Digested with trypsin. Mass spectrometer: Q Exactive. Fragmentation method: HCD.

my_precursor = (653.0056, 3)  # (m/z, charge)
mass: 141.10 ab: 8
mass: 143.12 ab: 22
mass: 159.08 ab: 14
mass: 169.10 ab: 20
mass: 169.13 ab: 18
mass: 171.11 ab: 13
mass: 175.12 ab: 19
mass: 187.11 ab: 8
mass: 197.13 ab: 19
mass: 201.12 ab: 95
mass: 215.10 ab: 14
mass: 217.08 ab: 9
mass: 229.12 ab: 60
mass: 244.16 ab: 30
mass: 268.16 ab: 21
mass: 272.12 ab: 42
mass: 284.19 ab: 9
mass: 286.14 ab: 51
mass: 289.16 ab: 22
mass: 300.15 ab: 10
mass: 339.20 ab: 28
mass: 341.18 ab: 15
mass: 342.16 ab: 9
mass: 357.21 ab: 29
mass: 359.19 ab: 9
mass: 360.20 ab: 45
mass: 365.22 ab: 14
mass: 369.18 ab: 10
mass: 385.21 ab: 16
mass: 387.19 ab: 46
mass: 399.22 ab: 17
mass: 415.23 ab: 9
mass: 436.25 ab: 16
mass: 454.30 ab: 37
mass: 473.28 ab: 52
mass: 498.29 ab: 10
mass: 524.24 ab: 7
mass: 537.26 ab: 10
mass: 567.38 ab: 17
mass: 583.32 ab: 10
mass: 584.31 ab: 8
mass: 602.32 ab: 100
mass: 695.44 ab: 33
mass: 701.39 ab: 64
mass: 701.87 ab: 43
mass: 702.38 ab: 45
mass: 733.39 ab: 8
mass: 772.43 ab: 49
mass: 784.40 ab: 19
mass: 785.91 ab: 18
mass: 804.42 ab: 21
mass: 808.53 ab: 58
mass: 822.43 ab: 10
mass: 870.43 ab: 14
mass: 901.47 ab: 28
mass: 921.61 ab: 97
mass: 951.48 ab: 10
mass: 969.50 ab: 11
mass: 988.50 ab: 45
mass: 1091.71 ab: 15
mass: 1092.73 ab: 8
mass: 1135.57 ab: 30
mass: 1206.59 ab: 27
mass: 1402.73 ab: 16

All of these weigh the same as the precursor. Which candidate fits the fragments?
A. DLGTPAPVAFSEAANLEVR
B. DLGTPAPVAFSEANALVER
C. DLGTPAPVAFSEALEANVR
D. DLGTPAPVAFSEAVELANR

D, i.e. DLGTPAPVAFSEAVELANR.

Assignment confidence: 99%
Marked peaks: internal PA-CO at 141.10 | internal LG-CO at 143.12 | internal GT at 159.08 | internal PA at 169.10 | internal PV-CO at 169.13 | internal LG at 171.11 | y1 at 175.12 | internal PV at 197.13 | a2 at 201.12 | internal SE at 217.08 | b2 at 229.12 | internal APV at 268.16 | b3 at 286.14 | y2 at 289.16 | internal EAV at 300.15 | internal APVA at 339.20 | a4 at 359.19 | y3 at 360.20 | internal PAPV at 365.22 | b4-H2O at 369.18 | b4 at 387.19 | internal PVAF at 415.23 | internal PAPVA at 436.25 | y4 at 473.28 | b6-H2O at 537.26 | y5-H2O at 584.31 | y5 at 602.32 | y6 at 701.39 | y13^2 at 701.87 | b8-H2O at 733.39 | y7 at 772.43 | y15^2 at 785.91 | b9-H2O at 804.42 | b9 at 822.43 | y8 at 901.47 | b10-H2O at 951.48 | b10 at 969.50 | y9 at 988.50 | y10 at 1135.57 | y13 at 1402.73
Probably mixed in: VDGILLQLPLPK (2+, m/z 653.41): b2 at 215.10 | y2 at 244.16 | b3 at 272.12 | b4 at 385.21 | y4 at 454.30 | b5 at 498.29 | y5 at 567.38 | y6 at 695.44 | y7 at 808.53 | y8 at 921.61 | y10 at 1091.71